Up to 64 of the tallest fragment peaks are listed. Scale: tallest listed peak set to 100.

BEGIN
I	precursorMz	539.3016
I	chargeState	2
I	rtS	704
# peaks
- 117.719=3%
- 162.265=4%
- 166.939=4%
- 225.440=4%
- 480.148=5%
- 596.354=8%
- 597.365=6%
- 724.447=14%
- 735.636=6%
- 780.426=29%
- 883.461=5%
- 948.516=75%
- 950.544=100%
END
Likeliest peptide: [-17.0265]-QEPKTPVAPK
ID confidence: near certain, 99%
Modifications: cyclisation to pyroglutamate on the N-terminus
Theoretical neutral mass: 1076.5866 Da
Mass error: +1.9 ppm
Taxon: Homo sapiens
Neutral mass: 1076.589 Da
Peak assignments: z9 (950.54), c9 (948.52), c7 (780.43), z7 (724.45), z6 (596.35), z6+H (597.37)

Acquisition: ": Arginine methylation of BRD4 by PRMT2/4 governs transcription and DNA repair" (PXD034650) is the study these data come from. Source organism: Homo sapiens. Recorded for this sample: strain: HEK293T; material: Myc-BRD4 immunoprecipitate gel band; genotype: overexpression of Myc-BRD4. Digest: trypsin. Fragment spectra were generated by ETD and measured on Orbitrap Fusion Lumos.